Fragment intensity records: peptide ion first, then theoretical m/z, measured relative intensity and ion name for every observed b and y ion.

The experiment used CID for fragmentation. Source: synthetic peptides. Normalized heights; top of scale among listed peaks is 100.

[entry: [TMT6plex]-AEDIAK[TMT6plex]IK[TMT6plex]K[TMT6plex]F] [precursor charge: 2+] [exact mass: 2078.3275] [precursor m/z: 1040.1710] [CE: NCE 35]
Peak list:
430.2499|5%(b2) 523.3442|7%(y2)
543.8316|2%(b6^2) 545.2769|38%(b3)
658.3609|8%(b4) 675.9756|7%(y5^2)
711.4942|6%(y6^2) 729.3980|7%(b5)
768.0363|100%(y7^2) 779.0026|9%(b8^2)
825.5497|18%(y8^2) 880.6021|32%(y3)
890.0710|9%(y9^2) 957.6315|70%(b9^2)
993.6861|22%(y4) 1086.6559|22%(b6)
1199.7400|15%(b7) 1350.9440|10%(y5)
1421.9811|13%(y6) 1535.0652|22%(y7)
1556.9979|8%(b8) 1650.0922|4%(y8)
1779.1348|2%(y9)
$$$$

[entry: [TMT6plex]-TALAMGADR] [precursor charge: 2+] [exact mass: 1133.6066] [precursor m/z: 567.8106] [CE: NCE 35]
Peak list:
175.1190|29%(y1) 290.1459|1%(y2)
331.2179|13%(b1) 361.1830|1%(y3)
402.2550|18%(b2) 418.2045|7%(y4)
515.3391|24%(b3) 549.2449|14%(y5)
586.3762|33%(b4) 620.2820|19%(y6)
717.4167|23%(b5) 733.3661|15%(y7)
774.4381|16%(b6) 804.4033|27%(y8)
845.4752|21%(b7) 960.5022|100%(b8)
$$$$

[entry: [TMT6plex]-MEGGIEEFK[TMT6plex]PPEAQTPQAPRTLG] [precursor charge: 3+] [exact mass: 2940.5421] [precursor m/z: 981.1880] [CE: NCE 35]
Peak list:
361.2107|4%(b1) 490.2533|15%(b2)
543.3250|15%(y5) 547.2748|6%(b3)
570.3120|2%(y11^2) 604.2962|9%(b4)
614.3621|9%(y6) 634.8333|6%(y12^2)
683.3597|4%(y13^2) 717.3802|19%(b5)
731.8860|64%(y14^2) 742.4206|6%(y7)
788.9259|13%(b10^2) 837.4523|17%(b11^2)
839.4734|40%(y8) 846.4229|38%(b6)
901.9736|28%(b12^2) 910.5150|28%(y15^2)
937.4921|36%(b13^2) 940.5211|26%(y9)
1001.5214|23%(b14^2) 1048.5706|13%(y17^2)
1052.0453|15%(b15^2) 1068.5796|9%(y10)
1100.5717|9%(b16^2) 1113.0918|15%(y18^2)
1122.5339|21%(b8) 1139.6167|45%(y11)
1164.6010|13%(b17^2) 1169.6339|4%(y19^2)
1198.1445|6%(y20^2) 1200.1195|19%(b18^2)
1248.6459|4%(b19^2) 1268.6593|6%(y12)
1291.1766|19%(y22^2) 1326.6964|4%(b20^2)
1365.7122|17%(y13) 1377.2202|2%(b21^2)
1433.7623|2%(b22^2) 1462.7649|100%(y14)
1479.7917|30%(b9) 1802.9399|2%(b12)
$$$$

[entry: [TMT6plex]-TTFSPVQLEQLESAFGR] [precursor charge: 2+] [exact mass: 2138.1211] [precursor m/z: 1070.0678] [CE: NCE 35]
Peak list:
331.2179|7%(b1) 379.2088|3%(y3)
432.2656|15%(b2) 450.2459|3%(y4)
537.2780|25%(y5) 579.3340|26%(b3)
639.3279|3%(y11^2) 666.3660|54%(b4)
737.3884|7%(y13^2) 763.4188|4%(b5)
779.4046|12%(y7) 780.9045|4%(y14^2)
862.4872|21%(b6) 907.4632|28%(y8)
990.5458|29%(b7) 1036.5059|23%(y9)
1103.6299|16%(b8) 1149.5898|26%(y10)
1232.6724|31%(b9) 1277.6484|18%(y11)
1360.7310|13%(b10) 1376.7168|6%(y12)
1473.8151|100%(b11) 1560.8016|44%(y14)
1602.8577|18%(b12) 1689.8896|4%(b13)
1707.8701|18%(y15) 1760.9268|3%(b14)
1808.9177|18%(y16) 1907.9952|2%(b15)
1965.0167|6%(b16)
$$$$

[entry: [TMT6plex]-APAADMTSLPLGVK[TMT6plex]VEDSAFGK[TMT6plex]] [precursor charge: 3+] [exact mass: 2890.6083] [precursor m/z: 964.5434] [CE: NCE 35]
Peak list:
301.2073|12%(b1) 376.2757|4%(y1)
398.2601|1%(b2) 433.2972|10%(y2)
469.2972|5%(b3) 540.3343|5%(b4)
541.2900|2%(y8^2) 580.3656|10%(y3)
651.4027|5%(y4) 655.3613|38%(b5)
719.9189|8%(y9^2) 738.4348|73%(y5)
769.4531|9%(y10^2) 786.4017|6%(b6)
797.9639|11%(y11^2) 853.4617|14%(y6)
854.5059|8%(y12^2) 887.4494|6%(b7)
903.0323|30%(y13^2) 906.0287|9%(b14^2)
974.4814|11%(b8) 982.5043|14%(y7)
1003.0903|6%(y15^2) 1020.0842|14%(b16^2)
1053.6141|6%(y16^2) 1077.5977|39%(b17^2)
1081.5728|17%(y8) 1087.5656|20%(b9)
1119.1344|66%(y17^2) 1121.1136|5%(b18^2)
1156.6322|4%(b19^2) 1176.6479|4%(y18^2)
1212.1665|10%(y19^2) 1230.1665|9%(b20^2)
1247.6851|1%(y20^2) 1258.6771|2%(b21^2)
1296.2114|100%(y21^2) 1297.7024|56%(b11)
1354.7238|3%(b12) 1438.8306|11%(y9)
1453.7922|3%(b13) 1537.8990|2%(y10)
1594.9205|6%(y11) 1708.0045|1%(y12)
1805.0573|14%(y13)
$$$$

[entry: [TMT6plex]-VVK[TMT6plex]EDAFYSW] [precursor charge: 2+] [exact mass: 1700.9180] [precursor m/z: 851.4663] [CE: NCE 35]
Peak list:
292.1292|2%(y2) 329.2386|5%(b1)
428.3070|3%(b2) 455.1925|1%(y3)
515.3209|100%(b5^2) 550.8394|20%(b6^2)
602.2609|1%(y4) 624.3737|70%(b7^2)
673.2980|1%(y5) 705.9053|75%(b8^2)
749.4213|46%(b9^2) 785.5649|4%(b3)
788.3250|1%(y6) 914.6075|3%(b4)
1029.6345|11%(b5) 1100.6716|5%(b6)
1247.7400|7%(b7) 1274.6255|4%(y8)
1373.6938|6%(y9) 1410.8033|4%(b8)
$$$$

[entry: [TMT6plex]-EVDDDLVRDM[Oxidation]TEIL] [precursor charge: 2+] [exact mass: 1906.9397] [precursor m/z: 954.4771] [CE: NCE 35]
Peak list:
359.2128|12%(b1) 573.3082|75%(b3)
643.8250|62%(b9^2) 688.3351|75%(b4)
803.3621|100%(b5) 832.3878|62%(b12^2)
888.9298|88%(b13^2) 916.4461|12%(b6)
1015.5145|25%(b7) 1105.5922|50%(y9)
1220.6191|38%(y10) 1286.6426|12%(b9)
1335.6461|25%(y11)
$$$$

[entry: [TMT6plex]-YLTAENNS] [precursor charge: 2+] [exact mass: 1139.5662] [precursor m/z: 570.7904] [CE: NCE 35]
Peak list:
220.0928|12%(y2) 334.1357|22%(y3)
393.2336|7%(b1) 463.1783|15%(y4)
506.3176|46%(b2) 534.2155|20%(y5)
607.3653|41%(b3) 635.2631|20%(y6)
678.4024|78%(b4) 748.3472|5%(y7)
807.4450|100%(b5) 921.4879|59%(b6)
$$$$

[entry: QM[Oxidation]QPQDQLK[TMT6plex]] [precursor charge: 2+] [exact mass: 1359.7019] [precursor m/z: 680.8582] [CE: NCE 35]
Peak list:
276.1013|6%(b2) 366.7263|2%(y4^2)
376.2757|65%(y1) 404.1598|8%(b3)
430.7556|2%(y5^2) 479.2820|100%(y6^2)
489.3598|39%(y2) 501.2126|5%(b4)
543.3113|14%(y7^2) 616.8290|22%(y8^2)
617.4184|43%(y3) 629.2712|9%(b5)
732.4453|20%(y4) 744.2981|8%(b6)
860.5039|3%(y5) 872.3567|3%(b7)
957.5566|62%(y6) 985.4407|9%(b8)
1085.6152|9%(y7)
$$$$

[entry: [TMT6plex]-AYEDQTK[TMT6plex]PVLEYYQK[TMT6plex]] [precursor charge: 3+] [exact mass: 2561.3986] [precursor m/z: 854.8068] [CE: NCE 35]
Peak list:
301.2073|13%(b1) 376.2757|36%(y1)
464.2707|15%(b2) 480.2554|2%(y5^2)
504.3343|3%(y2) 536.7974|2%(y6^2)
586.3317|3%(y7^2) 593.3132|24%(b3)
634.8580|3%(y8^2) 667.3976|3%(y3)
696.3822|1%(b8^2) 708.3402|94%(b4)
745.9164|1%(b9^2) 802.4584|18%(b10^2)
813.4870|100%(y9^2) 830.4610|37%(y4)
836.3987|34%(b5) 864.0108|12%(y10^2)
928.0401|76%(y11^2) 937.4465|61%(b6)
948.5114|5%(b12^2) 959.5035|2%(y5)
985.5536|28%(y12^2) 1030.0431|3%(b13^2)
1050.0748|16%(y13^2) 1072.5876|3%(y6)
1094.0724|40%(b14^2) 1131.6066|33%(y14^2)
1171.6560|9%(y7) 1268.7089|1%(y8)
1625.9667|10%(y9)
$$$$

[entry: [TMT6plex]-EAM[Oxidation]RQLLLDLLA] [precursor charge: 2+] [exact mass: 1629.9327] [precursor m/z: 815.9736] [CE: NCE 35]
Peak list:
359.2128|2%(b1) 430.2499|1%(b2)
431.2500|2%(y4) 487.7682|2%(b6^2)
544.3341|6%(y5) 577.2853|3%(b3)
600.8522|8%(b8^2) 601.3523|4%(y10^2)
658.3657|100%(b9^2) 714.9077|72%(b10^2)
733.3864|2%(b4) 770.5022|3%(y7)
771.4498|62%(b11^2) 861.4450|1%(b5)
974.5291|2%(b6) 1054.6619|1%(y9)
1087.6132|2%(b7) 1200.6971|4%(b8)
1201.6973|2%(y10) 1272.7344|2%(y11)
1315.7241|1%(b9)
$$$$

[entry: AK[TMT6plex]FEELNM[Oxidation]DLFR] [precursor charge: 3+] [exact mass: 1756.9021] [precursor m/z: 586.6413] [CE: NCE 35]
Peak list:
175.1190|21%(y1) 215.1548|3%(b2^2)
288.6890|13%(b3^2) 322.1874|49%(y2)
349.1705|7%(y5^2) 353.2103|16%(b4^2)
406.1920|32%(y6^2) 417.7316|49%(b5^2)
429.3023|61%(b2) 435.2714|18%(y3)
462.7340|41%(y7^2) 474.2736|78%(b6^2)
527.2553|21%(y8^2) 531.2951|39%(b7^2)
550.2984|54%(y4) 576.3707|37%(b3)
604.8128|36%(b8^2) 662.3262|34%(b9^2)
665.3108|26%(y10^2) 697.3338|47%(y5)
705.4133|30%(b4) 718.8683|33%(b10^2)
792.4025|87%(b11^2) 811.3767|100%(y6)
834.4559|29%(b5) 843.9398|5%(y11^2)
924.4608|26%(y7) 947.5400|13%(b6)
1053.5034|18%(y8) 1061.5829|3%(b7)
$$$$

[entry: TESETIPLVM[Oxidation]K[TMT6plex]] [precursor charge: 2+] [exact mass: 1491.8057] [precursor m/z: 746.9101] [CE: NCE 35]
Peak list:
376.2757|5%(y1) 416.7618|3%(y5^2)
447.1722|1%(b4) 473.3039|1%(y6^2)
523.3112|9%(y2) 523.8277|3%(y7^2)
548.2198|3%(b5) 622.3796|4%(y3)
631.8650|4%(y9^2) 661.3039|31%(b6)
696.3863|3%(y10^2) 735.4636|2%(y4)
832.5164|100%(y5) 945.6005|4%(y6)
970.5092|2%(b9) 1046.6481|2%(y7)
1117.5446|2%(b10)
$$$$